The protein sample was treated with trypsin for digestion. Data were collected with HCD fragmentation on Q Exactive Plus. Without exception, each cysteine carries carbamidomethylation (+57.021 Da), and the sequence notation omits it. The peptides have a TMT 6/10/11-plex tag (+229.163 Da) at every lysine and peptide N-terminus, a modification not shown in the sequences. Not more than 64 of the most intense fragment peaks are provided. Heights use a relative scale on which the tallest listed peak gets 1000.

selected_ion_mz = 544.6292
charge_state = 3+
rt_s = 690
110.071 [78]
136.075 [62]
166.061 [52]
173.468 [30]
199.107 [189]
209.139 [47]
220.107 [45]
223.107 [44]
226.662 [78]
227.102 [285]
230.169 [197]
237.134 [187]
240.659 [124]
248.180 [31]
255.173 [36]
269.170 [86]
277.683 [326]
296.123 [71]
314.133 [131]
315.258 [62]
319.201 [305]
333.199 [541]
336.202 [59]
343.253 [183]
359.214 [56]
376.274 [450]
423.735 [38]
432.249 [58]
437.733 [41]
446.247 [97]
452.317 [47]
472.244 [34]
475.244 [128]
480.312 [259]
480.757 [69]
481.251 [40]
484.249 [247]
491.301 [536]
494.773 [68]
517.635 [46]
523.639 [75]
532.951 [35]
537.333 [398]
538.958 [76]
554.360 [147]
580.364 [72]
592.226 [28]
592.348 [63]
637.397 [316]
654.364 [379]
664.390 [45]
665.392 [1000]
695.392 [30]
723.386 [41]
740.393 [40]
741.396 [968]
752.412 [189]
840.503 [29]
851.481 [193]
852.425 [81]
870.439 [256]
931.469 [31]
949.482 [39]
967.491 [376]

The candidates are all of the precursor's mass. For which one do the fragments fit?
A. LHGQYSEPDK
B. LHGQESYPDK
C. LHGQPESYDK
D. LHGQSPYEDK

Choice C, LHGQPESYDK. The number of matched b and y ions is 11 for A, 11 for B, 15 for C and 12 for D.

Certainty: very high, 99%
Marked peaks: {"imm(H)": 110.071, "imm(Y)": 136.075, "int. PE-CO": 199.107, "int. PE": 227.102, "cleaved tag": 230.169, "b2++": 240.659, "b3++": 269.170, "int. PES-H2O": 296.123, "int. PES": 314.133, "a1+": 315.258, "b4++": 333.199, "b1+": 343.253, "y1+": 376.274, "b6-NH3++": 437.733, "b6++": 446.247, "a2+": 452.317, "y6-H2O++": 475.244, "b2+": 480.312, "b7-H2O++": 480.757, "b7-NH3++": 481.251, "y6++": 484.249, "y2+": 491.301, "b3+": 537.333, "p-NH3+++": 538.958, "int. PESYD": 592.226, "a4+": 637.397, "y3+": 654.364, "b4+": 665.392, "y4-H2O+": 723.386, "y4+": 741.396, "y5-H2O+": 852.425, "y5+": 870.439, "y6-H2O+": 949.482, "y6+": 967.491}